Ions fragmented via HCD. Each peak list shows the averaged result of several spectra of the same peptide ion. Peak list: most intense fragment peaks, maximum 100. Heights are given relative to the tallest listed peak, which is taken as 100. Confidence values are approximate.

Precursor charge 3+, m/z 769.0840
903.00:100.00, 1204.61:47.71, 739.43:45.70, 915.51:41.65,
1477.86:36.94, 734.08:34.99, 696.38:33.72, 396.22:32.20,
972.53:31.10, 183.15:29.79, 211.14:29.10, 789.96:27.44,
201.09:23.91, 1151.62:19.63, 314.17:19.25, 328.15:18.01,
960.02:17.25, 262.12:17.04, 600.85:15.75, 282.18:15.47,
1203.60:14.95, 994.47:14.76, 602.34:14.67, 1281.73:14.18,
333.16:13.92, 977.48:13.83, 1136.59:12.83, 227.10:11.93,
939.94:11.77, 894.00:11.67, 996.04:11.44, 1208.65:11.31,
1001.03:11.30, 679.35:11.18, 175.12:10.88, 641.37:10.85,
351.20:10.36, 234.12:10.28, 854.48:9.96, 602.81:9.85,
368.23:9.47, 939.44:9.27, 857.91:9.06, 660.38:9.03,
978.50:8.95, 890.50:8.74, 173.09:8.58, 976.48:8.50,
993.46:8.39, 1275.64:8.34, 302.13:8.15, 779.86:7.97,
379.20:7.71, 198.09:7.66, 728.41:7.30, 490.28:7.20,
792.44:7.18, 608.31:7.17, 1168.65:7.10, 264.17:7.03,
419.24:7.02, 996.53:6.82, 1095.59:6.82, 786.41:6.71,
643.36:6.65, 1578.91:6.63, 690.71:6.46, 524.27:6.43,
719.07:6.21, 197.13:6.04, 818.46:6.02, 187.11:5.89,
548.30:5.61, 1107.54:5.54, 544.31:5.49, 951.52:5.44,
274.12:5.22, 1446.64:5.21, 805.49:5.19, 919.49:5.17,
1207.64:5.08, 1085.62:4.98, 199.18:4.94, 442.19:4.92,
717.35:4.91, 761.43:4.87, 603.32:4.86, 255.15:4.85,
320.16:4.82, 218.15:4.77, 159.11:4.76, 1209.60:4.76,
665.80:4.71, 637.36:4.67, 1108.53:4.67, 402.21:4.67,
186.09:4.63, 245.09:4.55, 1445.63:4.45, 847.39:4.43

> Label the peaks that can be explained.
| m/z | ion |
|---|---|
| 175.12 | y1 +R |
| 419.24 | y3 +PF |
| 490.28 | y4 +A |
| 660.38 | y6 +GI |
| 761.43 | y7 +T |
| 818.46 | y8 +G |
| 915.51 | y9 +P |
| 972.53 | y10 +G |
| 1085.62 | y11 +I |
| 211.14 | b2 +LP |
| 282.18 | b3 +A |
| 396.22 | b4 +N |
| 919.49 | b9 |
| 402.21 | y3-NH3 |
| 643.36 | y6-NH3 |
| 264.17 | b3-H2O |
| 379.20 | b4-NH3 |
| 1203.60 | b11-NH3 |
| 183.15 | a2 |
| 368.23 | a4 |
| 328.15 | int PET |
| 442.19 | int NPET |
| 524.27 | int PETPV |
| 637.36 | int PETPVI |

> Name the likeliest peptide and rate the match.
* LPANPETPVIM(cam)IGPGTGIAPFR: very likely, 95%

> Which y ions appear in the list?
y1, y3, y4, y6, y7, y8, y9, y10 and y11.

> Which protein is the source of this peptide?
Sulfite reductase [NADPH] flavoprotein alpha-component (cysJ, P38038), residues 447 to 468.

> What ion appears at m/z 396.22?
Identity of m/z 396.22: b4 - the first 4 residues (LPAN), charge 1+.